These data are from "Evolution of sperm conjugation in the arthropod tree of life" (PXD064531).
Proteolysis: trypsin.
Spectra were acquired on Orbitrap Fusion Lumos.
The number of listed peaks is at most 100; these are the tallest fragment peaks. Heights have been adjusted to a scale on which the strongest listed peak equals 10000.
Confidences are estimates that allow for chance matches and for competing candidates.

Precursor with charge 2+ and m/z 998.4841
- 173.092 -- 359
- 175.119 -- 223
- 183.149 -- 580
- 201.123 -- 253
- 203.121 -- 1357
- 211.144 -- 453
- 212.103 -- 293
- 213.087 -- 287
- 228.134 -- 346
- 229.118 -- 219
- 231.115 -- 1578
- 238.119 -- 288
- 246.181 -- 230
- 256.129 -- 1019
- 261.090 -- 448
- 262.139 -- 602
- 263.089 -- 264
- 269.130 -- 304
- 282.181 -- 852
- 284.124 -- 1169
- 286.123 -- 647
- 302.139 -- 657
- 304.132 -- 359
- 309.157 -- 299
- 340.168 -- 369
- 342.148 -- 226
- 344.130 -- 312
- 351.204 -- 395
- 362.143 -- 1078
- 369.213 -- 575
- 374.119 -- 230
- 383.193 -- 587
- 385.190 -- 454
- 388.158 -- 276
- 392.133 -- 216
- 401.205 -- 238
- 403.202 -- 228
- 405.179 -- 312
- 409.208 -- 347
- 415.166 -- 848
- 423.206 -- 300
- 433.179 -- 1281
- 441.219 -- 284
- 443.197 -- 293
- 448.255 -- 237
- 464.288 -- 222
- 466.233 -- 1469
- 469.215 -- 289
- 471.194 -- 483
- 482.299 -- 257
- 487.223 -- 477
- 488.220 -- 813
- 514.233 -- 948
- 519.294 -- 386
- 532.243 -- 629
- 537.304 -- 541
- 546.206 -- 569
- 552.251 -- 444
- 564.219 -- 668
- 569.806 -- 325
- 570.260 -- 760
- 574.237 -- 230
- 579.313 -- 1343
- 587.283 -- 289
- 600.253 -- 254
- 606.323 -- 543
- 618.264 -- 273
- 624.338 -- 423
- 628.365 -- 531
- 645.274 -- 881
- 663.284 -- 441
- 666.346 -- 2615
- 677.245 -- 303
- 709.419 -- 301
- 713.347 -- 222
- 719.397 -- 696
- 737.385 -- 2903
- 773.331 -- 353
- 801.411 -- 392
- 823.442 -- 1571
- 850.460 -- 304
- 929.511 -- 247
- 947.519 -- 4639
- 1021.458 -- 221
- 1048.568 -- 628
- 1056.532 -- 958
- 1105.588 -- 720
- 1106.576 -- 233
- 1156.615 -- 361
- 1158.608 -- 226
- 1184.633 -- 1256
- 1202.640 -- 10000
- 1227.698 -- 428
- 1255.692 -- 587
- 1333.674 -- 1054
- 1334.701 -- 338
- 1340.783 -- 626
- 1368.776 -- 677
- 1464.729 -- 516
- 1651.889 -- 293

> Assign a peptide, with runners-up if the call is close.
VMATEMMPGTPIASLGFDK (confidence 99%)

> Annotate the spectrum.
y12 1202.640, y9 947.519, y7 737.385, y6 666.346, b2 231.115, y4 466.233, a2 203.121, y5 579.313, y12-H2O 1184.633, y13 1333.674, internal-PGT 256.129, b5-H2O 514.233, b6-H2O 645.274, internal-PIA 282.181, y11 1105.588, internal-MPG 286.123, b5 532.243, y10 1048.568, y2 262.139, internal-PI-CO 183.149, internal-GTPI 369.213, internal-PGTPIA 537.304, y14 1464.729, b4-H2O 385.190, internal-PI 211.144, internal-EM 261.090, b6 663.284, internal-AT 173.092, internal-MAT 304.132, y3 409.208, y8 850.460, internal-PGT-H2O 238.119, internal-MM 263.089, internal-PIASL 482.299, internal-SL 201.123, y9-H2O 929.511, internal-EMM-H2O 374.119, b4 403.202, internal-EMM 392.133

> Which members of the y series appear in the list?
y2, y3, y4, y5, y6, y7, y8, y9, y10, y11, y12, y13 and y14.

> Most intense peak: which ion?
m/z: 1202.640 | Ion: y12 | Description: the last 12 residues (PGTPIASLGFDK), charge 1+